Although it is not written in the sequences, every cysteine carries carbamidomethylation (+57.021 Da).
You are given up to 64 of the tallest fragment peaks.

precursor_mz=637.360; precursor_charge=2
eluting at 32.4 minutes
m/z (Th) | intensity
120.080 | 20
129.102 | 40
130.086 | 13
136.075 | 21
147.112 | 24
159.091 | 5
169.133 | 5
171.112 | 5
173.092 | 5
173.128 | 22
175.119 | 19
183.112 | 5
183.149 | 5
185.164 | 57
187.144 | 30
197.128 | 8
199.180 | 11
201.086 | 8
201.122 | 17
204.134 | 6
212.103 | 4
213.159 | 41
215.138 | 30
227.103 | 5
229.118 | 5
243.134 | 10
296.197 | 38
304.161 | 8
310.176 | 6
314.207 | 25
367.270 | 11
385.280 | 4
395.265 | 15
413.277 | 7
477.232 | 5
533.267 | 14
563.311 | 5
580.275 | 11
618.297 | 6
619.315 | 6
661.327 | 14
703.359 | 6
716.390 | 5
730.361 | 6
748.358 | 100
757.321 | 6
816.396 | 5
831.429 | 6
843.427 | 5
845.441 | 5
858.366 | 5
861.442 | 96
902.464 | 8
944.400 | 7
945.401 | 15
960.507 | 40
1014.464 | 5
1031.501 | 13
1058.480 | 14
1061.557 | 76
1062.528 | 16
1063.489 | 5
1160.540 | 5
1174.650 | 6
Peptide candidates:
- VLTVISQTQRE - 99%
PTMs: none
Calculated monoisotopic mass: 1272.7038 Da
Bonds covered: 8 of 10
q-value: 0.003
Measured neutral mass: 1272.705 Da
Peptide ends: one end was not made by the enzyme
Residues whose order the peaks leave open: T8-Q9, R10-E11
Explained peaks: 304.16 (y2) | 533.27 (y4) | 661.33 (y5) | 748.36 (y6) | 861.44 (y7) | 960.51 (y8) | 1061.56 (y9) | 1174.65 (y10) | 213.16 (b2) | 314.21 (b3) | 413.28 (b4) | 843.43 (y7-H2O) | 296.20 (b3-H2O) | 395.27 (b4-H2O) | 185.16 (a2) | 385.28 (a4) | 173.13 (internal-TV-CO) | 183.11 (internal-TV-H2O) | 187.14 (internal-LT-CO) | 197.13 (internal-LT-H2O) | 201.12 (internal-TV) | 215.14 (internal-LT)

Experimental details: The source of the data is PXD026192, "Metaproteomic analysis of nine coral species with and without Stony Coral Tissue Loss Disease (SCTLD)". Experimental condition: organism: Meandrina meandrites; material: coral nubbin (tissue with skeleton). The protease here was trypsin. Acquisition instrument: Orbitrap Fusion Lumos.